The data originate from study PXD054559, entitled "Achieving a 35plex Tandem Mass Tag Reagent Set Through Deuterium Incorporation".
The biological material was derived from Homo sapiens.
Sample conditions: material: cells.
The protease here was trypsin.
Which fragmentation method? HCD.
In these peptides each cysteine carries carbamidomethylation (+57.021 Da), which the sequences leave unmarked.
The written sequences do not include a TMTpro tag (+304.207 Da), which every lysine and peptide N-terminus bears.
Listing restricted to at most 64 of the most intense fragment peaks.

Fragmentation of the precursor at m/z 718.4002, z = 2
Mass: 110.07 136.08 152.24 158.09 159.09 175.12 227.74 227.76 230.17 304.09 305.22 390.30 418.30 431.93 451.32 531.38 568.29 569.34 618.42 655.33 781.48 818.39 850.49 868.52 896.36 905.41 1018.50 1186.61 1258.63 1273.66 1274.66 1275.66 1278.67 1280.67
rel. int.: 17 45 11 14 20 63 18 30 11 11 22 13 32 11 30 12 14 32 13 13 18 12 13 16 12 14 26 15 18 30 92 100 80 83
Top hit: LISYSYMVR (almost certain)
Mods: only the fixed ones
Formula: C60[13C]7H107N13[15N]2O17S
Calculated monoisotopic mass: 1434.7866 Da
Precursor error: -0.5 ppm
Matched intensity: 35%
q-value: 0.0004
Protein match: Epoxide hydrolase 1 (EPHX1, P07099)
Location: 420-428
Protein's organism: Homo sapiens
Neutral mass: 1434.786 Da
What each peak is:
136.08 immonium Y
158.09 y1-NH3
175.12 y1
305.22 whole tag
390.30 a1
418.30 b1
531.38 b2
568.29 y4
618.42 b3
655.33 y5
781.48 b4
818.39 y6
850.49 b5-H2O
868.52 b5
905.41 y7
1018.50 y8